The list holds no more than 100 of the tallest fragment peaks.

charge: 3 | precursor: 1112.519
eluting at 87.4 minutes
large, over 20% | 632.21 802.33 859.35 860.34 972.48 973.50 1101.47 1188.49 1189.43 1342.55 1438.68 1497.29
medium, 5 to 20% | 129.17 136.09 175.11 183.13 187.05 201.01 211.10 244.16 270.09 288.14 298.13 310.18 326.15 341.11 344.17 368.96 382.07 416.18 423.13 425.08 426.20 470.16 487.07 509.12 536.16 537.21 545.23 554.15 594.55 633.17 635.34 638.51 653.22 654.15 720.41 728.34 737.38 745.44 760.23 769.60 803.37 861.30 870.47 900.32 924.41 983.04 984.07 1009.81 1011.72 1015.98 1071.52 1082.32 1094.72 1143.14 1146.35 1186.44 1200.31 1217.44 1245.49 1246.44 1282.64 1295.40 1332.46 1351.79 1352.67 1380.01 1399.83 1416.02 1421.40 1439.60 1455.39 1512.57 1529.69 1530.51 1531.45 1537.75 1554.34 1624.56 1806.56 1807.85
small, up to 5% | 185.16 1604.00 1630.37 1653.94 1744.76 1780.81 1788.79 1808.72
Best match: EVDPLVYNMSHEDPGDVSYSEIGGLSEQIR
Probability correct: 99%
Mods: none
Molecular formula: C143H219N37O53S
Theoretical neutral mass: 3334.5300 Da
Intensity explained: 55%
Peak assignments:
imm Y: 136.09
y1: 175.11
a2: 201.01
b2-18: 211.10
y2-18: 270.09
y2: 288.14
b3: 344.17
y3: 416.18
b4-18: 423.13
b5-18: 536.16
y4: 545.23
b5: 554.15
y5: 632.21
y5 M+1: 633.17
b6: 653.22
y6-17: 728.34
y6: 745.44
y7: 802.33
y7 M+1: 803.37
y8: 859.35
y8 M+1: 860.34
b16(2+): 900.32
y9: 972.48
y9 M+1: 973.50
b18-18(2+): 984.07
y10: 1101.47
y11: 1188.49
y11 M+1: 1189.43
y24(2+): 1342.55
y13: 1438.68
y13 M+1: 1439.60
b13-17: 1512.57
b13: 1529.69
y14: 1537.75
y28(2+): 1554.34
y17-18: 1788.79

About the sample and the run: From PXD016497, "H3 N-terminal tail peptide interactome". Sample: Xenopus laevis. Conditions of this sample: material: egg extract; extract: biotinylated H3.3 N-terminal tail peptide pull-down, streptavidin beads. The sample was digested using trypsin. Tandem mass spectra were obtained on Orbitrap Fusion by means of HCD fragmentation. The fragment scans are low resolution (about ±0.5 m/z).